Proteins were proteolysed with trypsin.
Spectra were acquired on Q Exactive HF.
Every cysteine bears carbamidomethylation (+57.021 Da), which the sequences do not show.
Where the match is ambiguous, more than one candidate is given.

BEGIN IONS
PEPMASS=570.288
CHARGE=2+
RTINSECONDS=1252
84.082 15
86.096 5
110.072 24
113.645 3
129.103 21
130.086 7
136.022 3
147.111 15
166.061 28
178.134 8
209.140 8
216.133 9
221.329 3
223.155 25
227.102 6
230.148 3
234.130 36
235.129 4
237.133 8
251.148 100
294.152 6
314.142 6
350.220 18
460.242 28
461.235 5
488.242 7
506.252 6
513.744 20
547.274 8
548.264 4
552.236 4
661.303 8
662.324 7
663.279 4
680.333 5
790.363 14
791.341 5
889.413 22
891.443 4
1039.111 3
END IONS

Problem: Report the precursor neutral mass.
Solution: 1138.561 Da. Working: subtract the proton mass 1.00728 from the m/z, then multiply by 2.

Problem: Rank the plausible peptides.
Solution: {"LHVENSPESK": "99%"}

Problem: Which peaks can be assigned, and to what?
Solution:
- y(1), 147.111
- y(4), 460.242
- y(5), 547.274
- y(6), 661.303
- y(7), 790.363
- y(8), 889.413
- y(9)²⁺, 513.744
- b(2), 251.148
- b(3), 350.220
- b(6), 680.333
- y(1)-H2O, 129.103
- y(1)-NH3, 130.086
- y(2)-H2O, 216.133
- b(6)-H2O, 662.324
- a(2), 223.155
- int HV-CO, 209.140
- int PE, 227.102
- int HV, 237.133
- immonium K-NH3, 84.082
- immonium L/I, 86.096
- immonium H, 110.072